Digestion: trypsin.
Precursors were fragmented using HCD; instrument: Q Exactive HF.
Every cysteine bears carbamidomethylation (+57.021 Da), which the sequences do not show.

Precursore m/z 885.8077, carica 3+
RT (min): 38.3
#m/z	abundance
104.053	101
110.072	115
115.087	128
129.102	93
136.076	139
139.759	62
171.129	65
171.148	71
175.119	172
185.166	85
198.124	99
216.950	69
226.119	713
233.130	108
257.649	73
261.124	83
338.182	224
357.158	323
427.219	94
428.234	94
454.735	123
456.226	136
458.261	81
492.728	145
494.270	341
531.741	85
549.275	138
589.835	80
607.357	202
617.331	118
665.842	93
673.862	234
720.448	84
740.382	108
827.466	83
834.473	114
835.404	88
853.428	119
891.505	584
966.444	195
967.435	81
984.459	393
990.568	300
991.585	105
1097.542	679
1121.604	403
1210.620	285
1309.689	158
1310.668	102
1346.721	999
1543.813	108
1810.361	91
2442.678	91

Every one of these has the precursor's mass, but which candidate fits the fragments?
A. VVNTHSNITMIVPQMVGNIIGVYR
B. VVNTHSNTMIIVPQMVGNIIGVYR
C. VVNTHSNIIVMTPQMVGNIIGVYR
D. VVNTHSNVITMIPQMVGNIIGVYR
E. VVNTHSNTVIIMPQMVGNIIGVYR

B, that is, VVNTHSNTMIIVPQMVGNIIGVYR. b and y ions that find a matching peak: 15 for A, 19 for B, 12 for C, 12 for D and 15 for E.

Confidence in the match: secure
Labelled peaks:
mz,ion
175.12,y1
338.18,y2
494.27,y4
607.36,y5
720.45,y6
834.47,y7
891.51,y8
990.57,y9
1121.60,y10
1346.72,y12
673.86,y12²⁺
853.43,b8
427.22,b8²⁺
984.46,b9
492.73,b9²⁺
1097.54,b10
549.28,b10²⁺
1210.62,b11
1309.69,b12
835.40,b8-H2O
966.44,b9-H2O
967.44,b9-NH3
171.15,a2
198.12,int. PQ-CO
226.12,int. PQ
357.16,int. PQM
456.23,int. VPQM
104.05,imm(M)
110.07,imm(H)
136.08,imm(Y)